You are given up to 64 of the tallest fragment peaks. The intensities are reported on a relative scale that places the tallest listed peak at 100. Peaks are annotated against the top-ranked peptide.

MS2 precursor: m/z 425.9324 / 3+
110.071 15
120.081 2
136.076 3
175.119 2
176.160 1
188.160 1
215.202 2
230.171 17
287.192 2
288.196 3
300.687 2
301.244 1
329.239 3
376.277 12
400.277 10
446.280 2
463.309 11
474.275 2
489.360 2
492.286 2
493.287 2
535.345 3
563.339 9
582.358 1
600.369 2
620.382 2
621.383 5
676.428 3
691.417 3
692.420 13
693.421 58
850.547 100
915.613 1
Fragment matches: y1 +K[+229.1629] 376.277, y2 +S 463.309, y3 +H 600.369, y3^2 300.687, b1 +[+229.1629]-V 329.239, b2 +A 400.277, b3 +Y 563.339, b4 +L 676.428, y2-17 446.280, y3-18 582.358, a1 301.244, a3 535.345, Imm-H 110.071, Imm-Y 136.076, tag ion 230.171
Ranked matches:
1. [+229.1629]-VAYLHSK[+229.1629] [near certain]
Mods: a TMT 6/10/11-plex tag on the N-terminus and a TMT 6/10/11-plex tag on K7 | Molecular formula: C54[13C]8H100N12[15N]2O14 | Calculated mass: 1274.7753 Da | Bond coverage: 6 of 6 | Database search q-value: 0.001 | Protein match: Transcription termination factor 3, mitochondrial (MTERF3, Q96E29) | Residues: 227-233 | Species: Homo sapiens | Observed mass: 1274.775 Da | Residues whose order the peaks leave open: none

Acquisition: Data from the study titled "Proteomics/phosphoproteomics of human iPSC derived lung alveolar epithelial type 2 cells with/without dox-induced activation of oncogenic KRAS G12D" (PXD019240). The sample under study is from Homo sapiens. Human iPSC-derived alveolar epithelial type 2 cells (iAEC2s) engineered with a doxycycline-inducible oncogenic KRAS G12D cassette were used to model the earliest events of lung adenocarcinoma initiation. Dox-exposed and vehicle-exposed cells were compared by TMT-labelled deep proteomics and phosphoproteomics; all eight samples were pooled in one TMT set, so every run holds both conditions. Experimental condition: strain: iPSC line with NKX2-1 GFP and SFTPC tdTomato reporters; material: iPSC-derived alveolar epithelial type 2 cells; genotype: doxycycline-inducible KRAS G12D in AAVS1; extract: whole proteome; tmt mix: doxycycline vs vehicle. Peptides were produced with trypsin as the protease. Note that the instrument was Q Exactive HF-X. The peak lists were processed by MaxQuant, which moves fragments of known charge to their 1+ m/z.